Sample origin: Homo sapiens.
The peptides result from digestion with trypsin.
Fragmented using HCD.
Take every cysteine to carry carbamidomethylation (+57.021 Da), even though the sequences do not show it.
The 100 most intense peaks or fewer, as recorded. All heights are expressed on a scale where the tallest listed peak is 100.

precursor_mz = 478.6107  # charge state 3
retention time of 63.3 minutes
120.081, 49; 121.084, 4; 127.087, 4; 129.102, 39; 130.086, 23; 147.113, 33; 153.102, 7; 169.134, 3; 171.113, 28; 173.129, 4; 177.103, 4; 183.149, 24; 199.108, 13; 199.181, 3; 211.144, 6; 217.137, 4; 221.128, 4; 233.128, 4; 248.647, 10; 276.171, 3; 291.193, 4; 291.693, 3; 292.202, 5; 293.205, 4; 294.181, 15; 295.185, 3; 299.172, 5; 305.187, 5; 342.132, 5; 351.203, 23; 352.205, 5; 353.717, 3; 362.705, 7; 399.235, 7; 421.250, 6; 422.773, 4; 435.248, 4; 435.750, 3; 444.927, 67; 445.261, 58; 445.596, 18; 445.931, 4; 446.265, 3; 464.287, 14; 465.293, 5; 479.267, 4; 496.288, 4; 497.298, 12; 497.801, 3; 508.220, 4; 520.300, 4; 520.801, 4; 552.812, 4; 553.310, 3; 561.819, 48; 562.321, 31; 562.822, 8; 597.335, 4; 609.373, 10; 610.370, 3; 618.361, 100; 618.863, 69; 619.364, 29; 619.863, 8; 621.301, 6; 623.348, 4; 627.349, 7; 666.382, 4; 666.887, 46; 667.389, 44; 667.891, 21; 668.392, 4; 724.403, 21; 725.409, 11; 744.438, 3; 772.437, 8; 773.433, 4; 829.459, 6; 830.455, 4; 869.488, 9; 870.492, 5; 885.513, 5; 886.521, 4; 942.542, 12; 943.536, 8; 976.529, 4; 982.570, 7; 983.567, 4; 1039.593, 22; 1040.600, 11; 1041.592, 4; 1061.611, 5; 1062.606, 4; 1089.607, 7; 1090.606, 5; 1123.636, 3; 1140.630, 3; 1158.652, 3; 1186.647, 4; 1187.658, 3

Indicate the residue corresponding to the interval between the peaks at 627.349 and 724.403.
The distance between the peaks is 97.054, which fits the residue mass of proline (P), 97.053.

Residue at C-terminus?
Lysine, symbol K.

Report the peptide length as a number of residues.
It has 12 residues.

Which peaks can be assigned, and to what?
y1 147.113, y2 294.181, y3 351.203, y4 464.287, y5 627.349, y6 724.403, y6^2 362.705, y8^2 497.298, y9^2 561.819, y10^2 618.361, y11^2 666.887, y11^3 444.927, b2 199.108, b5 597.335, b5^2 299.172, y1-H2O 129.102, y1-NH3 130.086, y2-H2O 276.171, y9-H2O^2 552.812, a2 171.113, PI-CO internal 183.149, PI internal 211.144, IER internal 399.235, PIER internal 496.288, PIERI internal 609.373, imm. F 120.081, imm. F iso1 121.084, y2 iso1 295.185, y3 iso1 352.205, y11^3 iso1 445.261, y11^3 iso2 445.596, y11^3 iso3 445.931, y4 iso1 465.293, y8^2 iso1 497.801, y9-H2O^2 iso1 553.310, y9^2 iso1 562.321, y9^2 iso2 562.822, y10^2 iso1 618.863, y10^2 iso2 619.364, y10^2 iso3 619.863, y11^2 iso1 667.389, y11^2 iso2 667.891, y11^2 iso3 668.392, y6 iso1 725.409

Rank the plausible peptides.
TPIERIPYLGFK
Reliability: very high, 99%
Competing matches: none close